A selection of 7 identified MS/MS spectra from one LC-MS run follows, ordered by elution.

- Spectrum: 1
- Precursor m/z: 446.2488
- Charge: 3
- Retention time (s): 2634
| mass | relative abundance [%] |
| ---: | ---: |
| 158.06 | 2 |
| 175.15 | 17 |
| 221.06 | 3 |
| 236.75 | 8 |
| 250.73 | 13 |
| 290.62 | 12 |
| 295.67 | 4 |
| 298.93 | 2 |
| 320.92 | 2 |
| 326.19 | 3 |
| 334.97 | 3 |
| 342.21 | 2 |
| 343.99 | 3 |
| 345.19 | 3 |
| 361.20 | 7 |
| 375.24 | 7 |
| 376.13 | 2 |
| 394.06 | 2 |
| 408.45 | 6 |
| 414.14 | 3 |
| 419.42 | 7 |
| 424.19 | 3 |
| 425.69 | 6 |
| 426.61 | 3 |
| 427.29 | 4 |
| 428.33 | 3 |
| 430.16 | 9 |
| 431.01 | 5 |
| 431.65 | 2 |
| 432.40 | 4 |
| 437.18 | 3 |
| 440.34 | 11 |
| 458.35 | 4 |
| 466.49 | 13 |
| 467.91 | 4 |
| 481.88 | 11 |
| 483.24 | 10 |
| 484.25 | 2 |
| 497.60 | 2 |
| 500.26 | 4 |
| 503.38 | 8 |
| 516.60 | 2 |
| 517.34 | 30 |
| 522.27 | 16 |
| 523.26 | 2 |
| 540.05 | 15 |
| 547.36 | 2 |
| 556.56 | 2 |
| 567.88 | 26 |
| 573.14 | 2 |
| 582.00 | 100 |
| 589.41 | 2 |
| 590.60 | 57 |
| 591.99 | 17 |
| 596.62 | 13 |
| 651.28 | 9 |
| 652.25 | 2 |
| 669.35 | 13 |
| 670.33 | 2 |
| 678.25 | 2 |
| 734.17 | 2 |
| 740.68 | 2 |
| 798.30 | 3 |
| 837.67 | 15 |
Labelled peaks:
y1 +R 175.15
y3 +AE 375.24
y4 +F 522.27
y5 +F 669.35
y7++ +PA 419.42
b2 +(tmt)-NR 500.26
b2++ 250.73
b5++ +PAF 408.45
b6++ +F 481.88
b7++ +A 517.34
b8++ +E 582.00
b2-NH3 483.24
prec-H2O+++ 440.34
y3 isotope 376.13
b2-NH3 isotope 484.25
y4 isotope 523.26
y5 isotope 670.33
Proposed sequence: (tmt)-NRPAFFAER - almost certain
Protein's organism: Homo sapiens

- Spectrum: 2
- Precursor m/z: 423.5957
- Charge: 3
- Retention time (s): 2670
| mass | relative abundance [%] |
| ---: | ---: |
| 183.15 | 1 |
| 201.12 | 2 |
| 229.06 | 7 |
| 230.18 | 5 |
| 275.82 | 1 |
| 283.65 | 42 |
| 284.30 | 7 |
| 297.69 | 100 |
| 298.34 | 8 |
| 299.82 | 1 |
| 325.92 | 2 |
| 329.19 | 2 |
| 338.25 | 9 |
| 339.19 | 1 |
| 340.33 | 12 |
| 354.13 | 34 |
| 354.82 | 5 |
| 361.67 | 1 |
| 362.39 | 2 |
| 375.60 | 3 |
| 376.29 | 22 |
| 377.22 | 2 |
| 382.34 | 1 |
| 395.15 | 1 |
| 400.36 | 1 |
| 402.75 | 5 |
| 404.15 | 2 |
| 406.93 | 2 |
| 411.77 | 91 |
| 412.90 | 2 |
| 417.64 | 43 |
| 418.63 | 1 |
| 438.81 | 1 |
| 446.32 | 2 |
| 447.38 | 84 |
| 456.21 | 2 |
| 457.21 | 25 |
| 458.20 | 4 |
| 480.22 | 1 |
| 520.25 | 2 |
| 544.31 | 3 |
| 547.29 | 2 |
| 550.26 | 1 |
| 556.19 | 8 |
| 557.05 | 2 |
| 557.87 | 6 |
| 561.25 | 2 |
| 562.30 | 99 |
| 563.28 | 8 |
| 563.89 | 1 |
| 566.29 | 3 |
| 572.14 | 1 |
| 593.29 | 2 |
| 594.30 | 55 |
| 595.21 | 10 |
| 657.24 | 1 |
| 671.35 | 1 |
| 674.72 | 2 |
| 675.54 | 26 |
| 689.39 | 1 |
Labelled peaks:
y1 +K(tmt) 376.29
y3 +DA 562.30
y4 +L 675.54
y4++ 338.25
b3 +(tmt)-LGG 457.21
b4 +H 594.30
b4++ 297.69
b5++ +L 354.13
b6++ +D 411.77
y3-H2O 544.31
y2 or b7++ 447.38
prec-H2O+++ 417.64
y1 isotope 377.22
b3 isotope 458.20
y3 isotope 563.28
b4 isotope 595.21
Proposed sequence: (tmt)-LGGHLDAK(tmt) - almost certain

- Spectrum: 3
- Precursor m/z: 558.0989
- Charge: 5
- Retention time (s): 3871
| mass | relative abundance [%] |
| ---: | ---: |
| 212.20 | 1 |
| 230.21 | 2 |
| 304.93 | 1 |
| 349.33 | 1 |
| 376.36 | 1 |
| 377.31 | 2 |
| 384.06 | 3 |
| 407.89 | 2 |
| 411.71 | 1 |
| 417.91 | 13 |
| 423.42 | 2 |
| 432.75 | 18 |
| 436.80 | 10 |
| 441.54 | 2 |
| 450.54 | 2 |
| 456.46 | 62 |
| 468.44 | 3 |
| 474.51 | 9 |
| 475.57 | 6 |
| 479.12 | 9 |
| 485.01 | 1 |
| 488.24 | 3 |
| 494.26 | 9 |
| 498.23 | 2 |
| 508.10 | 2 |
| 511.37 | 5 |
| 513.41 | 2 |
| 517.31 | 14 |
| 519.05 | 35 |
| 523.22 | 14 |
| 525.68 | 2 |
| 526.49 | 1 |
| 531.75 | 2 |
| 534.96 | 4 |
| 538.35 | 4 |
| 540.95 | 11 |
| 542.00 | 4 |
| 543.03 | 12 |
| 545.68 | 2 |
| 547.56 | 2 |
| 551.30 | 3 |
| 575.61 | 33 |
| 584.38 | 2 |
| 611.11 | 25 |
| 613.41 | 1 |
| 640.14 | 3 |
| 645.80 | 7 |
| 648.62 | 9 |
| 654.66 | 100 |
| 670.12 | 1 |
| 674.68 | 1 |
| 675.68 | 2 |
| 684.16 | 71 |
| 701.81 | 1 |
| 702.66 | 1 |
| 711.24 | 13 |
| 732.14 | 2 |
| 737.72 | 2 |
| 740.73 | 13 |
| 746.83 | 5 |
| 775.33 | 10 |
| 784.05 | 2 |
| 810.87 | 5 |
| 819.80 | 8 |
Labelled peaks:
y5++ 417.91
y7++ +SD 519.05
y8++ +L 575.61
y9++ +A 611.11
y10++ +S 654.66
y11++ +L 711.24
y11+++ 474.51
b8++ 543.03
b10++ +PN 648.62
b11++ +A 684.16
b12++ +L 740.73
b13++ +S 784.05
b13-H2O++ or b13-NH3++ 775.33
Proposed sequence: (tmt)-AVAHVDDM(ox)PNALSALSDLHAHK(tmt) - almost certain
Protein's organism: Homo sapiens

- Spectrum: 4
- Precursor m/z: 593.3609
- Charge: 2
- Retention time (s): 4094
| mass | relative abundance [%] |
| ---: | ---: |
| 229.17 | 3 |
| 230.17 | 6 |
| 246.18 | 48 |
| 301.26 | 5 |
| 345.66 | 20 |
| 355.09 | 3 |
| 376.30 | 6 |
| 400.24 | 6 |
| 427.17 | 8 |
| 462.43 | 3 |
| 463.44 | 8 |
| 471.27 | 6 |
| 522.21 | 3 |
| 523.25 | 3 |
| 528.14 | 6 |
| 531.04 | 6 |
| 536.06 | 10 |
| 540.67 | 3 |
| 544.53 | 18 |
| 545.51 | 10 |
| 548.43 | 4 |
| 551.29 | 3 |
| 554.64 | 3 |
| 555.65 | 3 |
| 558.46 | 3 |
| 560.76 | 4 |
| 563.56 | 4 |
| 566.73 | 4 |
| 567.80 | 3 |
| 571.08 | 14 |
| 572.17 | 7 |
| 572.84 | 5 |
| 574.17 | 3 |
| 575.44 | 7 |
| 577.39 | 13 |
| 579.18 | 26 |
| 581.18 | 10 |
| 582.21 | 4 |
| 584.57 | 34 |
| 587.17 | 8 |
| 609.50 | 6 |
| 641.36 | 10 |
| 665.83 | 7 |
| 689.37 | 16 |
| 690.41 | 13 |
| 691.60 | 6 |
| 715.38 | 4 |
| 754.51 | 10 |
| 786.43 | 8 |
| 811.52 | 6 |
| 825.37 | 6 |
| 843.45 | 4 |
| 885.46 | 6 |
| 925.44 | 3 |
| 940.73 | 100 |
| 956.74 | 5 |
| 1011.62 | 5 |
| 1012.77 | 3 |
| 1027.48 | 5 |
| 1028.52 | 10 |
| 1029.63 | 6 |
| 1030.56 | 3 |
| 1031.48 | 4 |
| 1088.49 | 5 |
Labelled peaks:
y2 +AR 246.18
y7 715.38
y8 +A 786.43
y9 +V 885.46
b1 +(tmt)-A 301.26
b2 +V 400.24
b3 +A 471.27
b5 +GL 641.36
b6 +L 754.51
b8 +AD 940.73
b9 +A 1011.62
y2-NH3 229.17
prec-H2O++ 584.57
b9 isotope 1012.77
Proposed sequence: (tmt)-AVAGLLADAR - almost certain
Protein's organism: Homo sapiens

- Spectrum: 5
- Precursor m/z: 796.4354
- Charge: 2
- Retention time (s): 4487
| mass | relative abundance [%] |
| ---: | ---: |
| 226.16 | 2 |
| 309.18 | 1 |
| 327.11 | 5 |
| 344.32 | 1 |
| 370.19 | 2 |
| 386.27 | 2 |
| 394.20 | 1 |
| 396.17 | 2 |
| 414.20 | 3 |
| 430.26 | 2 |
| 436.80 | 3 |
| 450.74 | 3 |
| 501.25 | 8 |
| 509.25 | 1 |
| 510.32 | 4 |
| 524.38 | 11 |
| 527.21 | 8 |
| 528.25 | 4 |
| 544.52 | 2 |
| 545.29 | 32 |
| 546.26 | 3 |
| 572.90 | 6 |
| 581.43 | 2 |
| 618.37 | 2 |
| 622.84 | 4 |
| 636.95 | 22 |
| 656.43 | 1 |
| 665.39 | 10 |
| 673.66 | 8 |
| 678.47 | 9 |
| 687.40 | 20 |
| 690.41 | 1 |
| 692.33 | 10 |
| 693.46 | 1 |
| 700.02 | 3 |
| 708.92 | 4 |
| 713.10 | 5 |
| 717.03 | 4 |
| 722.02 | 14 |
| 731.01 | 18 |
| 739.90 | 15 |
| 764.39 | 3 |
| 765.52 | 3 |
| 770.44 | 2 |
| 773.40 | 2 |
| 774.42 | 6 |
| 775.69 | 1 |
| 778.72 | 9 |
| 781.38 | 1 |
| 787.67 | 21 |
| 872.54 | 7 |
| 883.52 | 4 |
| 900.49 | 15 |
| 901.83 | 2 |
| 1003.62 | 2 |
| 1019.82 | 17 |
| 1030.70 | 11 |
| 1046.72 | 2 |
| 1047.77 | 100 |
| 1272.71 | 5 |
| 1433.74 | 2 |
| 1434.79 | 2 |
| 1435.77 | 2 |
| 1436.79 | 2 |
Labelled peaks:
y5 545.29
y6 +F 692.33
b1 +(tmt)-R 386.27
b2 +D 501.25
b6 900.49
b6++ 450.74
b7 +F 1047.77
b7++ 524.38
b8++ +P 572.90
b9 +Q 1272.71
b9++ 636.95
b10++ +T 687.40
b11++ +S 731.01
y5-H2O 527.21
b5-NH3 770.44
b6-NH3 883.52
b7-NH3 1030.70
b10-H2O++ 678.47
b11-H2O++ 722.02
a6 872.54
prec-H2O++ 787.67
y5 isotope 546.26
y6 isotope 693.46
Proposed sequence: (tmt)-RDTANLFPQTSL - almost certain
Protein's organism: Homo sapiens

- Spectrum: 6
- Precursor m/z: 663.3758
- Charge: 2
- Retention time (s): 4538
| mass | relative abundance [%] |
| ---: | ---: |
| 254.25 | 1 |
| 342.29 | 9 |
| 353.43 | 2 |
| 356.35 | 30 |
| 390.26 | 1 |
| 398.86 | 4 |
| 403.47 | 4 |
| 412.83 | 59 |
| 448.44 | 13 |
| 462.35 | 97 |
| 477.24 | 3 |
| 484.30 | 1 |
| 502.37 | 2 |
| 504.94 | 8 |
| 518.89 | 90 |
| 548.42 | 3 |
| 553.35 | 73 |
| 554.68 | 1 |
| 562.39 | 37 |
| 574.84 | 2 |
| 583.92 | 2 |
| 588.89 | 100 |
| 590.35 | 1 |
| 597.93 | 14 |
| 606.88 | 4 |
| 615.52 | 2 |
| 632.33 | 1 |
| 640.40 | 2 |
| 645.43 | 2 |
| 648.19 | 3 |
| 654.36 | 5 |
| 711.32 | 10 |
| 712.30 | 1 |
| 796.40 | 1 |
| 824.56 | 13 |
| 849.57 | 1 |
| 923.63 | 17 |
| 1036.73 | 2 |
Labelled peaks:
y4 403.47
y5 +V 502.37
b2 +(tmt)-C(cam)S 477.24
b4 +PH 711.32
b5 +L 824.56
b5++ 412.83
b6 +V 923.63
b6++ 462.35
b7++ +L 518.89
b8++ +S 562.39
b9++ +A 597.93
prec-H2O++ 654.36
b4 isotope 712.30
Proposed sequence: (tmt)-C(cam)SPHLVLSAL - almost certain
Protein's organism: Homo sapiens

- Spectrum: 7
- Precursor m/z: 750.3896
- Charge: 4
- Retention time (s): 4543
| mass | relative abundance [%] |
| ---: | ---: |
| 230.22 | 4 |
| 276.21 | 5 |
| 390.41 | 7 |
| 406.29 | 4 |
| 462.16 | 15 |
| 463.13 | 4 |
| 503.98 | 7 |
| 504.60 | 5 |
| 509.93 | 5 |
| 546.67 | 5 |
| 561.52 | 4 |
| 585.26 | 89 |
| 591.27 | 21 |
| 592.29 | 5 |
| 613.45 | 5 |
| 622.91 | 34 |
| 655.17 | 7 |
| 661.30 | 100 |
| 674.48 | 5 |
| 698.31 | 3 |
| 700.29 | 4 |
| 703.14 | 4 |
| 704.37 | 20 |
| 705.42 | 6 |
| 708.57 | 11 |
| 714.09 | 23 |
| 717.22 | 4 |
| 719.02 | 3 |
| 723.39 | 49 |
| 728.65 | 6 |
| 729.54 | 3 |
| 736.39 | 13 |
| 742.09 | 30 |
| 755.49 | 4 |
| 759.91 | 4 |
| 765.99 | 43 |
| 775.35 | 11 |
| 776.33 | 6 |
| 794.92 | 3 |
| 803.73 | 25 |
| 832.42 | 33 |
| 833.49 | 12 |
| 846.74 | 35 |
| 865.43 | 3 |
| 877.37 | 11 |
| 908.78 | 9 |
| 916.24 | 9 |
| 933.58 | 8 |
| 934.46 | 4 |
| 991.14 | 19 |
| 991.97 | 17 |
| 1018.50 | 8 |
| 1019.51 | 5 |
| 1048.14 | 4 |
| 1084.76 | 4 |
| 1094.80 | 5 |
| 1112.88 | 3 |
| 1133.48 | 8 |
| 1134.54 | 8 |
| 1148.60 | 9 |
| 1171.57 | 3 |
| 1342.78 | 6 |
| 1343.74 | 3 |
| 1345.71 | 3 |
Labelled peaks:
y2 +TR 276.21
y4 +GE 462.16
y5 +E 591.27
y6 +L 704.37
y7 +A 775.35
y8 +G 832.42
y9 +W 1018.50
y9++ 509.93
y10 +D 1133.48
y16++ 916.24
b4 674.48
b5++ +H 406.29
b9++ 755.49
b11++ +QD 877.37
b12++ +I 933.58
b12+++ 622.91
b13++ +D 991.14
b13+++ 661.30
b14+++ +W 723.39
b15+++ +G 742.09
b16+++ +A 765.99
b17+++ +L 803.73
b18+++ +E 846.74
b20+++ +GE 908.78
b11+++ or b6++ 585.26
y13-H2O++ or b15-H2O+++ 736.39
y4 isotope 463.13
y5 isotope 592.29
y6 isotope 705.42
y7 isotope 776.33
y8 isotope 833.49
y9 isotope 1019.51
Proposed sequence: (tmt)-YPALHK(tmt)PEN(deam)QDIDWGALEGETR - highly likely
Protein's organism: Homo sapiens

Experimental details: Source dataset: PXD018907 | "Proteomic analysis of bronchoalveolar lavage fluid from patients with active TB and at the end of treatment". Sampled organism(s): Homo sapiens. Sample conditions: material: bronchoalveolar lavage fluid supernatant; mixed groups: active TB pretreatment and end of treatment in one TMT set; extract: albumin and IgG depleted, C18 StageTip fractionated peptides; fraction: fraction 5. Digestion: trypsin. The instrument was Orbitrap Fusion Lumos, and the fragmentation method was CID. MS2 resolution: low (0.5 m/z tolerance).